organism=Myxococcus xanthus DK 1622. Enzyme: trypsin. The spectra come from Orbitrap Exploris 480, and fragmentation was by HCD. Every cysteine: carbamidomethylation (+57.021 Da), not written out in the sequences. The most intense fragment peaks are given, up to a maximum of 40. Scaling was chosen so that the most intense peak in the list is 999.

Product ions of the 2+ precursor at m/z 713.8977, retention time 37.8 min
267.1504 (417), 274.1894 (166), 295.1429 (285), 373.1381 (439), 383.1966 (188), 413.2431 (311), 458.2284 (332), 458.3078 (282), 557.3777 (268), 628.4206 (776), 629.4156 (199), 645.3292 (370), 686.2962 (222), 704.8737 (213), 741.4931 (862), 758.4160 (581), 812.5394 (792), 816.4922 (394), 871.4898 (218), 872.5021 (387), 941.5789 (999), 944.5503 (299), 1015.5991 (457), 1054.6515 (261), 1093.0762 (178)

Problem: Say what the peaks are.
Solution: [(274.1894, "y2"), (458.3078, "y4"), (557.3777, "y5"), (628.4206, "y6"), (741.4931, "y7"), (812.5394, "y8"), (941.5789, "y9"), (1054.6515, "y10"), (373.1381, "b4"), (686.2962, "b7")]

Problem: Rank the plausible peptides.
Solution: AADDLEALAVAIVR
Match confidence: confident, 99%

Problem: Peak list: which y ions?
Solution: y2, y4, y5, y6, y7, y8, y9 and y10.